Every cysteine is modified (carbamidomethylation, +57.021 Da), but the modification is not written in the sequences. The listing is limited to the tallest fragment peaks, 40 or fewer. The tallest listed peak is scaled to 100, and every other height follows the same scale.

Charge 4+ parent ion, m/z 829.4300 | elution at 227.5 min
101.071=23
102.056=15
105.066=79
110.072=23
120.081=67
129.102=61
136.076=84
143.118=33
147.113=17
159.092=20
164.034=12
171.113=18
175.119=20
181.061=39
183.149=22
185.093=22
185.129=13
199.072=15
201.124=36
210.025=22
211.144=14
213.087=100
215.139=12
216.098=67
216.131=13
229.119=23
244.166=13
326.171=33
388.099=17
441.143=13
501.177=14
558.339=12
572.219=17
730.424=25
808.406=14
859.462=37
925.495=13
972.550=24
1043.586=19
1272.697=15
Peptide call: SQPDLPISKIDQWLEQYTQAIETAGRTPK via the M+1 peak, probability 45% or SQPDLPISKIDQ[+0.9840]WLEQYTQAIETAGRTPK, probability 25% or SQPDLPISKIDQWLEQ[+0.9840]YTQAIETAGRTPK, probability 20%
From protein: Lymphocyte-specific protein 1 (LSP1, P33241) | Measured neutral mass: 3313.691 Da (M+1 peak)
Assigned peaks, taking the likeliest candidate: {"147.11": "y1", "244.17": "y2", "558.34": "y5", "730.42": "y7", "859.46": "y8", "972.55": "y9", "1043.59": "y10", "1272.70": "y12", "216.10": "b2", "129.10": "y1-H2O", "199.07": "b2-NH3", "326.17": "internal-PDL", "101.07": "Q immonium", "102.06": "E immonium", "136.08": "Y immonium", "159.09": "W immonium"}

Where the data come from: The sample was sourced from Homo sapiens. Experimental condition: material: peripheral blood mononuclear cells; treatment: untreated control; extract: cytoplasmic proteins; method: LC-MS/MS, Q Exactive. Peptides were produced with trypsin as the protease. Fragmentation mode: HCD.